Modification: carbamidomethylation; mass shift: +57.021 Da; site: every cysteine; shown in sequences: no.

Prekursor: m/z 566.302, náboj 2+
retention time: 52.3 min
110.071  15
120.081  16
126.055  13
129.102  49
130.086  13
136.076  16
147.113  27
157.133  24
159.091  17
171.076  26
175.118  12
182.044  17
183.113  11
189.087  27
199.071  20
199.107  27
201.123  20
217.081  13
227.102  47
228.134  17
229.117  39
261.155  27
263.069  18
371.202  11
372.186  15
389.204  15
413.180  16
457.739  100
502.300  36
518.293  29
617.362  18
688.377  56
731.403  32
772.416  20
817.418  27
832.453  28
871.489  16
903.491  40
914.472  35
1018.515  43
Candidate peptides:
- IDATNVEITR [0.99]
Modifications: none; Molecular formula: C47H82N14O18; Theoretical neutral mass: 1130.5932 Da; Intensity explained: 25%; Bonds covered: 7 of 9
Identified fragments: 175.118 = y1, 201.123 = a2, 229.117 = b2, 518.293 = y4, 617.362 = y5, 731.403 = y6, 832.453 = y7, 903.491 = y8, 1018.515 = y9
Looks chimeric with: ESPEWLQNK (2+, m/z 565.78): 147.113 = y1, 217.081 = b2, 261.155 = y2, 502.300 = y4, 688.377 = y5, 817.418 = y6, 914.472 = y7

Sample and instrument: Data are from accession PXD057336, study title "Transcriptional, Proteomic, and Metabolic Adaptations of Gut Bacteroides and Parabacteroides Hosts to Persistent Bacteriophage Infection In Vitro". The protein sample was treated with trypsin for digestion. Which instrument and fragmentation? Orbitrap Exploris 480 and HCD.